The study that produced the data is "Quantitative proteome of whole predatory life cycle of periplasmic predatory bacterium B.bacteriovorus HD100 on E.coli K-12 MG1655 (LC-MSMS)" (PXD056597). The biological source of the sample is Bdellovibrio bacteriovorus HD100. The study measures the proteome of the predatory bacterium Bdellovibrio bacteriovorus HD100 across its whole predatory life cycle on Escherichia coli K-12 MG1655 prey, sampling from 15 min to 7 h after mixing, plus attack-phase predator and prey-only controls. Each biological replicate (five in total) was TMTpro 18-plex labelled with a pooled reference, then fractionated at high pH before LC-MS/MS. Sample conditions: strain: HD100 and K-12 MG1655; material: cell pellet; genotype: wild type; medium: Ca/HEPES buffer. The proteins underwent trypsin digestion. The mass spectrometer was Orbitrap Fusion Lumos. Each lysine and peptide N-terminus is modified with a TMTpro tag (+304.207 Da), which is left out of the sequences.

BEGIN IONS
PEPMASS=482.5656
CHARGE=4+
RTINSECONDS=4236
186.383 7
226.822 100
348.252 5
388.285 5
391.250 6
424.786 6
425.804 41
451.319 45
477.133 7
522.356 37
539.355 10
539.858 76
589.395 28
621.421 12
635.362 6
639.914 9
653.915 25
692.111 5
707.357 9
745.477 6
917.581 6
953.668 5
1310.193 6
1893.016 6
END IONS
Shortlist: {"LKLDVEVAK": 0.99}
Modifications: only the fixed ones
Chemical formula: C70[13C]21H158N14[15N]6O23
Calculated mass: 1926.2335 Da
Precursor mass error: -0.1 ppm
Bond coverage: 6 of 8
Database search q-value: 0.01
Source protein: Ribosome-binding ATPase YchF (ychF, Q6MJR2)
Residues: 159-167
Observed mass: 1926.233 Da
Residues the ladder does not order: L1-K2, L3-D4
Explained peaks: 451.319 y(1), 522.356 y(2), 621.421 y(3), 425.804 b(2)^2+, 539.858 b(4)^2+, 589.395 b(5)^2+, 653.915 b(6)^2+